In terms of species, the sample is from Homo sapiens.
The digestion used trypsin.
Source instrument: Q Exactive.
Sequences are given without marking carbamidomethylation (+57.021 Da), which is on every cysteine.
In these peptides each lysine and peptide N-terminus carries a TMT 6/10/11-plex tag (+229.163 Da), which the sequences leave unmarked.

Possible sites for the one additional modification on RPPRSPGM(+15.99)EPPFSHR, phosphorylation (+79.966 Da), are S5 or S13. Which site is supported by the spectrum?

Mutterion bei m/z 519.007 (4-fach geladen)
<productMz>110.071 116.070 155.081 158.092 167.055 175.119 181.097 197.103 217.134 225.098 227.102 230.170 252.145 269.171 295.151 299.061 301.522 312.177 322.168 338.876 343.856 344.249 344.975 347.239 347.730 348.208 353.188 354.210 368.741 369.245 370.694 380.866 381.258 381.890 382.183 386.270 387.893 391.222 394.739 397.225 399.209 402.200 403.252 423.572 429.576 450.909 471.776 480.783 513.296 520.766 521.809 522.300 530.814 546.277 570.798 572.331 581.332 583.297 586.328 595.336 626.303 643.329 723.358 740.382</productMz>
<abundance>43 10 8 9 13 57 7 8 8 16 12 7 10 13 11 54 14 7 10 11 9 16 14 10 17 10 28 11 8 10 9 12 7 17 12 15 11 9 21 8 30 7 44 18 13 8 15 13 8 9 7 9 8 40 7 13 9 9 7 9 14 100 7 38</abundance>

y4 at 546.277, y5 at 643.329 and y6 at 740.382: consistent with S5, not with S13. The modification is placed on S5, which gives RPPRS(+79.97)PGM(+15.99)EPPFSHR.

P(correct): 0.99
Identified fragments:
immonium H: 110.071
int. PG: 155.081
y1-NH3: 158.092
y1: 175.119
int. SH-CO: 197.103
int. SH: 225.098
int. EP: 227.102
tag ion: 230.170
y2-NH3: 295.151
y2: 312.177
y5²⁺: 322.168
b7³⁺: 353.188
b4²⁺: 368.741
y6²⁺: 370.694
y3-NH3: 382.183
b1: 386.270
y3: 399.209
b8³⁺: 402.200
b5-H3PO4²⁺: 403.252
b7-NH3²⁺: 520.766
y4: 546.277
y5-NH3: 626.303
y5: 643.329
y6-NH3: 723.358
y6: 740.382